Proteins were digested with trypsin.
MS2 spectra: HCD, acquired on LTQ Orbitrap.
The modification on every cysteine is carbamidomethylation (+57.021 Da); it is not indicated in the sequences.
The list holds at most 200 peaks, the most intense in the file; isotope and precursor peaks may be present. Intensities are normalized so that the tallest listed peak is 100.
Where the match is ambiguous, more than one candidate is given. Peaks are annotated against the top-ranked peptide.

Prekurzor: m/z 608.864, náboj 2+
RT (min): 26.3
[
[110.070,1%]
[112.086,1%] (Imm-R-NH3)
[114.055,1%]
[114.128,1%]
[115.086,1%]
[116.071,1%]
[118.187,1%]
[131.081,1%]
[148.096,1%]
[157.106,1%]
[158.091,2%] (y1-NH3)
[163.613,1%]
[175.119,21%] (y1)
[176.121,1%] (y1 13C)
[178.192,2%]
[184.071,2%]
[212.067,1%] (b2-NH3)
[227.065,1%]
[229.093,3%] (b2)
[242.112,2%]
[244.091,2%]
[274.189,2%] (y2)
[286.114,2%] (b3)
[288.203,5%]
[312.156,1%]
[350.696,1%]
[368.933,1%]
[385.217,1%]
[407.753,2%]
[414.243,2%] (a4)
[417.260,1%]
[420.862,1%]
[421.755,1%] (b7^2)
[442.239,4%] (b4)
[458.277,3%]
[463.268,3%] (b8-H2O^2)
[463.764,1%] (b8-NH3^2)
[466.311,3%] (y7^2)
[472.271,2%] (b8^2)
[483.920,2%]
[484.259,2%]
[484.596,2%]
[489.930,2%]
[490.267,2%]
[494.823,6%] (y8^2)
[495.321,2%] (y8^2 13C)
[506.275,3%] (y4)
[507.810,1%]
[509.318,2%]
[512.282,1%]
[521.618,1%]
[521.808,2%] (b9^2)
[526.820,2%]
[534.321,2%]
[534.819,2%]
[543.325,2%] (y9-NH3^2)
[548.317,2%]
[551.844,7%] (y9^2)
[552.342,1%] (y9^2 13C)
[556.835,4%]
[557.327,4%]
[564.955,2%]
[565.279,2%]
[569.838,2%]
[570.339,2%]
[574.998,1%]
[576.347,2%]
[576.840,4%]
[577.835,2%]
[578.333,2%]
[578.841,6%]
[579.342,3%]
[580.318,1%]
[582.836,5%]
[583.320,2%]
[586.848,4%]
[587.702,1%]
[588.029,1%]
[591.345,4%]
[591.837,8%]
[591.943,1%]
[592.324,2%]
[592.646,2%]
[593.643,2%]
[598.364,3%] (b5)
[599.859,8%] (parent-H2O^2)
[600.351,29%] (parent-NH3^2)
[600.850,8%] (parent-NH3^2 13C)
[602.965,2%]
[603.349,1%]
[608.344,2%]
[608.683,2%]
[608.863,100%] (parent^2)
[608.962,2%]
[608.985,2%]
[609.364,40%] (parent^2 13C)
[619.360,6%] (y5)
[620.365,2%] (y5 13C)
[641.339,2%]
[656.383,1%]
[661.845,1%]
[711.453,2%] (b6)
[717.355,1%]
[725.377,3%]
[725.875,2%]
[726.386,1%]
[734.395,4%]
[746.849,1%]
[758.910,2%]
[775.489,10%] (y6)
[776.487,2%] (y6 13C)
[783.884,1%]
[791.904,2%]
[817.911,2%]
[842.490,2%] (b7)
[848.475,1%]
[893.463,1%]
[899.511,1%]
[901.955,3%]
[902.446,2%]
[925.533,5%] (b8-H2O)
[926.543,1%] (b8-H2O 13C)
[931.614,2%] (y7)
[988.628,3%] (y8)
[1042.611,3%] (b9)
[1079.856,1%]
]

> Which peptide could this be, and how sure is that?
NNGK(me2)K(me2)LMTVR
Confidence: 90%

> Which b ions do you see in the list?
b2, b3, b4, b5, b6, b7, b8 and b9.

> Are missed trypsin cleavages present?
It has none.

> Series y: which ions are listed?
y1, y2, y4, y5, y6, y7, y8 and y9.